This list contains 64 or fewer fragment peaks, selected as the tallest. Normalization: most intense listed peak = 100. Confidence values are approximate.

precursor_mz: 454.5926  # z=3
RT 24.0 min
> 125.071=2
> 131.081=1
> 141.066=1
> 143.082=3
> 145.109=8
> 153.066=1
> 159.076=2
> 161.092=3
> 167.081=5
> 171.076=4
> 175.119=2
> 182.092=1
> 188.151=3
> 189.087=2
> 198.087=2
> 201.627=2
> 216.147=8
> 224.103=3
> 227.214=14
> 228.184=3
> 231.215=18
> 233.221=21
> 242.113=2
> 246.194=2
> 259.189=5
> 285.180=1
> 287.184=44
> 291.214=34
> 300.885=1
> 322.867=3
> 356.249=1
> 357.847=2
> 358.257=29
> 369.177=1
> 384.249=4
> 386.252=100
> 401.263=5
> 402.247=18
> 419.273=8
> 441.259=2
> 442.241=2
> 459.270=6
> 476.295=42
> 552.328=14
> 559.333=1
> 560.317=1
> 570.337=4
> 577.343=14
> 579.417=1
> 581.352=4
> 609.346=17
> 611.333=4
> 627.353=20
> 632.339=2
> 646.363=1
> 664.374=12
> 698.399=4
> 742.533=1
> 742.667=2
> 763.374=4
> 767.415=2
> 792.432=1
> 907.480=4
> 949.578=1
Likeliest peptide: (+144.10)-AAVPSGASTGQK(+144.10), 0.99
Modifications: an iTRAQ 4-plex tag on the N-terminus and an iTRAQ 4-plex tag on K12; Chemical formula: C52[13C]6H100N16[15N]2O19; Calculated mass: 1360.7554 Da; Precursor mass error: +0.4 ppm; Explained intensity: 79%; Cleavages seen: 10 of 11; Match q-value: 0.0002; Species: Neisseria gonorrhoeae; Neutral mass: 1360.756 Da; Order taken from the database: P4-S5
Annotation: 131.081 [int. AS-CO], 141.066 [int. AS-H2O], 145.109 [intact tag], 159.076 [int. AS], 161.092 [int. ST-CO], 171.076 [int. ST-H2O], 188.151 [a1], 189.087 [int. ST], 201.627 [y2-NH3^2+], 216.147 [b1], 224.103 [int. PSG-H2O], 242.113 [int. PSG], 259.189 [a2], 287.184 [b2], 291.214 [y1], 358.257 [a3], 386.252 [b3], 401.263 [y2-H2O], 402.247 [y2-NH3], 419.273 [y2], 459.270 [y3-NH3], 476.295 [y3], 552.328 [b5-H2O], 559.333 [y4-H2O], 560.317 [y4-NH3], 570.337 [b5], 577.343 [y4], 609.346 [b6-H2O], 627.353 [b6], 646.363 [y5-H2O], 664.374 [y5], 698.399 [b7], 767.415 [b8-H2O], 792.432 [y7]

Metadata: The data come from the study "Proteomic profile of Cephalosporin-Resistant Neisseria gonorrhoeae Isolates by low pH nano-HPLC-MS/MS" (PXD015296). Sample origin: Neisseria gonorrhoeae. Sample conditions: material: cells; medium: GC agar; time: 20 h growth; extract: whole-cell lysate, tryptic peptides; itraq channels: reference strain ATCC 49226 (114) and three cephalosporin-resistant clinical isolates (115, 116, 117). Proteolysis: trypsin. Run on Q Exactive.